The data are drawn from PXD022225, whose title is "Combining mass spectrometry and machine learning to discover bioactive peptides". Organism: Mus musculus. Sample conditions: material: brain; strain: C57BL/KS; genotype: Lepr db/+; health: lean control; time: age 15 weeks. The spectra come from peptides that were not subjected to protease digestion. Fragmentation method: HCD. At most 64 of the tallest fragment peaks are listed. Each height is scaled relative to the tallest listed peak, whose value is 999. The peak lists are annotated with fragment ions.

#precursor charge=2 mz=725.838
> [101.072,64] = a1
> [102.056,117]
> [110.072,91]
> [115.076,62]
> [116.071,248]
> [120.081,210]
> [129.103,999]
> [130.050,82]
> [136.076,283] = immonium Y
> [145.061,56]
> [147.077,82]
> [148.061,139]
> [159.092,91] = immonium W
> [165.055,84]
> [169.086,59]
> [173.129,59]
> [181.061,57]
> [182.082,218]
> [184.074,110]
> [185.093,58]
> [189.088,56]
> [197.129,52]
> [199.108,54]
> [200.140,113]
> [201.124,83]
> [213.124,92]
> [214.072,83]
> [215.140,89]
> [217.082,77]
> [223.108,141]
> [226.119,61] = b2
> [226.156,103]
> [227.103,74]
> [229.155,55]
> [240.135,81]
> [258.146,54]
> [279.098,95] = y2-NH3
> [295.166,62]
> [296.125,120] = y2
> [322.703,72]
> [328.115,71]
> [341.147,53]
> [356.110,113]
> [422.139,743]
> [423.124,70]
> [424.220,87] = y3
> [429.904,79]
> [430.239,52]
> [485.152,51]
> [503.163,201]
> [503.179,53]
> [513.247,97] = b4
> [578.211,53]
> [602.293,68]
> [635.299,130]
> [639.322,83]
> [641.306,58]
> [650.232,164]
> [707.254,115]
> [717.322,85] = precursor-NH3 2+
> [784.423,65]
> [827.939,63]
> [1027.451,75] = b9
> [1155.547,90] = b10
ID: QPTWNDLGDKYN, 90%
Mods: none; Formula: C64H91N17O22; Calculated monoisotopic mass: 1449.6525 Da; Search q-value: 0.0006; Protein: Thioredoxin domain-containing protein 5 (Txndc5, Q91W90); Protein positions: 82-93; Observed mass: 1449.661 Da; Order not shown by the fragments: Q1-P2, T3-W4, N5-D9, Y11-N12